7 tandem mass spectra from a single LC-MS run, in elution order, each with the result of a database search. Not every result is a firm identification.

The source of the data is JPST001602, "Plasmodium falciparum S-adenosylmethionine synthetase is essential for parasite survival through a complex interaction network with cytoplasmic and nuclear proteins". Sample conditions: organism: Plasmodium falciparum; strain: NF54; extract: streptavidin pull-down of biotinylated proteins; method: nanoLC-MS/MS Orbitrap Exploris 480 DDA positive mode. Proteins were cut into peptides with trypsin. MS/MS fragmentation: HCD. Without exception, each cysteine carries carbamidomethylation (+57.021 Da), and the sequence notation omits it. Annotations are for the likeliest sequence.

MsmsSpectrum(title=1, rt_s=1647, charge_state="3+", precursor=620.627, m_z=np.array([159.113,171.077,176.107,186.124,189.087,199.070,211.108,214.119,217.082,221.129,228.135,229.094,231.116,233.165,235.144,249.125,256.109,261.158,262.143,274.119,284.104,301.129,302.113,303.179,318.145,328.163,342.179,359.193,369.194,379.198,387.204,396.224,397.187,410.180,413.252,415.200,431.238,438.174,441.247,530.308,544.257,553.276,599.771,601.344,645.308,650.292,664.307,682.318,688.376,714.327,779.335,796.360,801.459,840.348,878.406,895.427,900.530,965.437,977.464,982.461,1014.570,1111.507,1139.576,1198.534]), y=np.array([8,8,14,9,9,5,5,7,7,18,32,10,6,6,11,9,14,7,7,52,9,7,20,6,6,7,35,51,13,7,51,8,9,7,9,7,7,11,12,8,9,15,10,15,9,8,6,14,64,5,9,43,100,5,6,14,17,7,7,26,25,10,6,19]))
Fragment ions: none made
Sequence: unassigned

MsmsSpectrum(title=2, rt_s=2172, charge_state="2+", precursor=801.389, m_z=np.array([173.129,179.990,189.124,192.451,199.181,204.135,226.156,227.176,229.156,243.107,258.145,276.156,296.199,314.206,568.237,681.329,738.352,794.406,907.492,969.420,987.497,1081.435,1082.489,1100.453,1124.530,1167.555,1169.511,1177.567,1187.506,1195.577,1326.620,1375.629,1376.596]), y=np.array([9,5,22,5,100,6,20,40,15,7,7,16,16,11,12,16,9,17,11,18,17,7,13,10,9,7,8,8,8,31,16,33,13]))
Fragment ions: y2 (189.12); y3 (276.16); b2 (227.18); b3 (314.21); b7 (794.41); b8 (907.49); b11 (1195.58); b12 (1326.62); y3-18 (258.15); b3-18 (296.20); b11-18 (1177.57); a2 (199.18)
Sequence: LLSIDDHIGCAMSGL
Confidence: 99%
Lower-ranked matches: -
Modifications: only the fixed ones
Elemental formula: C67H112N18O23S2
Order not shown by the fragments: I4-H7, G9-A11, G14-L15

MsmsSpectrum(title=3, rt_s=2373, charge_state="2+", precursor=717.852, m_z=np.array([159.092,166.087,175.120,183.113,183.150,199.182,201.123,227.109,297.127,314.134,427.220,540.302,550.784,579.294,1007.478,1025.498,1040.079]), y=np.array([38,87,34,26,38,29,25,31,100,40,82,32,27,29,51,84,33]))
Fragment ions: y1 (166.09); y2 (297.13); b3 (314.13); b4 (427.22); b5 (540.30); b11 (1025.50); b11-18 (1007.48)
Sequence: SPELIGAGDQGIMF
Confidence: 90%
Lower-ranked matches: -
Modifications: none
Elemental formula: C63H99N15O21S
Order not shown by the fragments: S1-E3, G6-G11

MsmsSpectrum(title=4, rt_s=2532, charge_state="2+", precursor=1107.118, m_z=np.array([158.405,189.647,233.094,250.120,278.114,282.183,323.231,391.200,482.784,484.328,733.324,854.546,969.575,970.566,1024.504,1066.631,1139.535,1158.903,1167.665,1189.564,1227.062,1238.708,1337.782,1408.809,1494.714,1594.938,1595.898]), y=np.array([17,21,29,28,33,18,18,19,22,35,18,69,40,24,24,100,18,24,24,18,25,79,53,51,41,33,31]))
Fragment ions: y4 (484.33); y8 (854.55); y9 (969.58); y10 (1066.63); y11 (1167.67); y12 (1238.71); y13 (1337.78); y14 (1408.81); y16 (1594.94); b2 (278.11); b3 (391.20); a2 (250.12)
Sequence: NYIDISVAVATPN[Deamidated]GLTVPVIR
Confidence: 98%
Lower-ranked matches: -
Modifications: deamidation on N13
Elemental formula: C100H165N25O31
Order not shown by the fragments: N1-Y2, D4-I5, S6-V7, G14-V17, P18-R21

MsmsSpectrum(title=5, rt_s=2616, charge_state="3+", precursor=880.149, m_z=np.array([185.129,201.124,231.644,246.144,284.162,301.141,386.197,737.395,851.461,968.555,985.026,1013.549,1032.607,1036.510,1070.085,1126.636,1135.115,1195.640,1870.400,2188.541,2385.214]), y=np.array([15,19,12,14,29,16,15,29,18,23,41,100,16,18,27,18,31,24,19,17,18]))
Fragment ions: y8 (968.56); y12^2 (737.40); y14^2 (851.46); y17^2 (985.03); y18^2 (1013.55); y19^2 (1070.09); b2 (185.13); b11-18 (1032.61); int(LS) (201.12)
Sequence: ALSVELGPGILDNIYDGIQRPLER
Confidence: 90%
Lower-ranked matches: -
Modifications: none
Elemental formula: C117H192N32O37
Order not shown by the fragments: A1-L2, S3-E5, P8-I10, L11-D12, N13-D16, G17-R24

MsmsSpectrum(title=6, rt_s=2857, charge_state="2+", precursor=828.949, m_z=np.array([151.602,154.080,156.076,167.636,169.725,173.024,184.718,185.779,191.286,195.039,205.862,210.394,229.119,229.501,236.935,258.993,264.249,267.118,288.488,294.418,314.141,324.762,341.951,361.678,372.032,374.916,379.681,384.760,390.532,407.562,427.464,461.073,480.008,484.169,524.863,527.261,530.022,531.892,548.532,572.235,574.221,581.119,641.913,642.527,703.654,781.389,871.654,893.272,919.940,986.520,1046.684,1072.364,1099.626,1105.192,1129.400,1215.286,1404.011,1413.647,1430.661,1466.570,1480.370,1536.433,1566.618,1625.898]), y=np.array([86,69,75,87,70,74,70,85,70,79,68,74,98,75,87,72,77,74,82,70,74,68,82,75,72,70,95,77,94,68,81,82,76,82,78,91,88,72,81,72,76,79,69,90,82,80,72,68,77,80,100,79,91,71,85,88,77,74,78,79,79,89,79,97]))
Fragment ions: y1 (156.08); y3 (314.14); y9 (986.52); y10 (1099.63); b2 (229.12)
Sequence: IDESLIIDIAFLGTH
Confidence: 35%
Lower-ranked matches: -

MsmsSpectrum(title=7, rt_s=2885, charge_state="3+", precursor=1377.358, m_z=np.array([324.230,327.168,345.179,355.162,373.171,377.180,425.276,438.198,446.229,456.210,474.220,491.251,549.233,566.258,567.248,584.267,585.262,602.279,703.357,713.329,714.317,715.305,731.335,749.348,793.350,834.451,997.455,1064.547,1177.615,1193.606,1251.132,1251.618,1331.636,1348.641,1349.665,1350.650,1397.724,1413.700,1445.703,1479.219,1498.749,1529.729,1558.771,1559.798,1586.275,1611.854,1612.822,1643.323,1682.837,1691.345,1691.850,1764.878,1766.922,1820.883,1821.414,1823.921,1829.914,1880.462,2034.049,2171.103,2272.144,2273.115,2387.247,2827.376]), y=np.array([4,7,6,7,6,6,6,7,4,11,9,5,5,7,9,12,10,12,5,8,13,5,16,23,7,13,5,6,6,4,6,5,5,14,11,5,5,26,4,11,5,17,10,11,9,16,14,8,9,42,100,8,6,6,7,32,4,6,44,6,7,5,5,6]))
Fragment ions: y7 (834.45); y9 (1064.55); y10 (1177.62); y12 (1397.72); y13 (1498.75); y14 (1611.85); y16 (1823.92); y18 (2034.05); y19 (2171.10); y20 (2272.14); y25^2 (1413.70); y26^2 (1479.22); y27^2 (1529.73); y28^2 (1586.28); y30^2 (1691.35); y31^2 (1764.88); b4 (373.17); b5 (474.22); b6 (602.28); b7 (749.35); y30-17^2 (1682.84); b4-18 (355.16); b5-18 (456.21); b6-18 (584.27); b6-17 (585.26); b7-18 (731.34); b22-18^2 (1193.61); b23-17^2 (1251.62); a4 (345.18); int(PIL) (324.23); int(TQF) (377.18); int(PILT) (425.28); y30^2+i (1691.85)
Sequence: N[Deamidated]GSITQFPILTMPNDDITHPIPDLTGYITEGQIFVDR
Confidence: 95%
Lower-ranked matches: -
Modifications: deamidation on N1
Elemental formula: C185H285N45O60S
Order not shown by the fragments: N1-I4, P8-I9, P13-I17, P20-I21, P22-D23, G26-Y27, T29-E30, G31-R37